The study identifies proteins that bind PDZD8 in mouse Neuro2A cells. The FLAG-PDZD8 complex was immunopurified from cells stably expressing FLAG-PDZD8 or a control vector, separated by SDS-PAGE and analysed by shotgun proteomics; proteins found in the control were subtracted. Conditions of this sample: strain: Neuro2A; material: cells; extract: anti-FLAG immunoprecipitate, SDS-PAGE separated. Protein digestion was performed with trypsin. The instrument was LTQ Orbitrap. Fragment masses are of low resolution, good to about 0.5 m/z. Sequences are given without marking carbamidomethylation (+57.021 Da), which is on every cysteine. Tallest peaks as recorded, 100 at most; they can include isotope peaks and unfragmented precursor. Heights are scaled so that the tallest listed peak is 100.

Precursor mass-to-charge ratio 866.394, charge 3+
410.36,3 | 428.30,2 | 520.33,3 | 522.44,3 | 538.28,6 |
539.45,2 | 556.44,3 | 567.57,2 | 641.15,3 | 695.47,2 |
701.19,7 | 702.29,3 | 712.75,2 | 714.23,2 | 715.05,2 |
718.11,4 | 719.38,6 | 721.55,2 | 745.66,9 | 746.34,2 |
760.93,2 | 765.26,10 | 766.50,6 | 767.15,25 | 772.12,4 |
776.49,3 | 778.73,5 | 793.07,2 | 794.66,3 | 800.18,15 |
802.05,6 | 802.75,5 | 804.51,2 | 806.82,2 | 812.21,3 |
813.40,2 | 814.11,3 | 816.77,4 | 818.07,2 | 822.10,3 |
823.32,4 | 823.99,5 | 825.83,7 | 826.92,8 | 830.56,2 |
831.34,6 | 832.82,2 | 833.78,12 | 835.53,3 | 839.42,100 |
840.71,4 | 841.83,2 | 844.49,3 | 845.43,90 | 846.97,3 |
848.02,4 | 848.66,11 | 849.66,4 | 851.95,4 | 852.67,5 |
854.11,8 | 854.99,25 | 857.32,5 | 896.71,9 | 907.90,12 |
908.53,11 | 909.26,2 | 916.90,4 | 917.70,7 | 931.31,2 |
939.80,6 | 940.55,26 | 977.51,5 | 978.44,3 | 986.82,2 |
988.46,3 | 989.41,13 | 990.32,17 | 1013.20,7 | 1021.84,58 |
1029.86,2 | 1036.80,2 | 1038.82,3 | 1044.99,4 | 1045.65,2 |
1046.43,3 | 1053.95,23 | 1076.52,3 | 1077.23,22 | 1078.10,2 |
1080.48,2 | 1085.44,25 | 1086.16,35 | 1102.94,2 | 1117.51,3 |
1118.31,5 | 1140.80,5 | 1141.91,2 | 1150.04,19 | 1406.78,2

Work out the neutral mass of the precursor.
In daltons, 2596.160, from (m/z − 1.00728) × 3.

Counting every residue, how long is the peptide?
The peptide has 21 residues.

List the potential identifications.
EAVKQYSSYNFFRPDNEEAM[+15.9949]R, 0.99

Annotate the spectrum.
[(428.30, "b4"), (556.44, "b5"), (719.38, "b6"), (765.26, "y6"), (896.71, "y14 2+"), (907.90, "b15-H2O 2+"), (977.51, "y8"), (978.44, "y8 M+1"), (1021.84, "y16 2+"), (1085.44, "y17 2+")]

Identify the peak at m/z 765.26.
For m/z 765.26, the assignment is y6: the last 6 residues (NEEAMR), charge 1+.